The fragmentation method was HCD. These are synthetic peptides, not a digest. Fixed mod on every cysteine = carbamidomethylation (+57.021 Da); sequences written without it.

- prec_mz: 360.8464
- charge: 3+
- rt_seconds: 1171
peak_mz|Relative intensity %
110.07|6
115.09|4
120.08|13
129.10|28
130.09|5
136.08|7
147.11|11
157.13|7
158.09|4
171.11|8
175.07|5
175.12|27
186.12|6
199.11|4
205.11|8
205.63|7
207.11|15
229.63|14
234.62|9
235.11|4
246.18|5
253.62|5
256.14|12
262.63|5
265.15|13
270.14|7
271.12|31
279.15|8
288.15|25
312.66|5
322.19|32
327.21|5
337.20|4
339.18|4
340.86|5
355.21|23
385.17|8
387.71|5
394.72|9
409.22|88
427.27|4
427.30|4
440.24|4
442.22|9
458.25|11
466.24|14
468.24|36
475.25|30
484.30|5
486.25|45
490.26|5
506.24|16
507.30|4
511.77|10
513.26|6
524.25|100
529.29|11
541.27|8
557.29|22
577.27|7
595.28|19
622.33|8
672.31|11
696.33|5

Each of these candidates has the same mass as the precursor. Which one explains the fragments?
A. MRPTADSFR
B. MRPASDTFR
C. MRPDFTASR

A - MRPTADSFR.

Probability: 99%
Fragment matches:
120.08,imm(F)
158.09,y1-NH3
171.11,int(PT-CO)
175.12,y1
199.11,int(PT)
205.11,y3²⁺
207.11,int(SF-CO)
234.62,b4-H2O²⁺
235.11,int(SF)
253.62,y4-H2O²⁺
262.63,y4²⁺
270.14,int(PTA)
271.12,b2-NH3
279.15,b5²⁺
288.15,b2
322.19,y2
385.17,int(PTAD)
409.22,y3
458.25,a4
466.24,y8-H2O²⁺
468.24,b4-H2O
475.25,y8²⁺
486.25,b4
506.24,y4-H2O
524.25,y4
529.29,a5
557.29,b5
577.27,y5-H2O
595.28,y5
672.31,b6
696.33,y6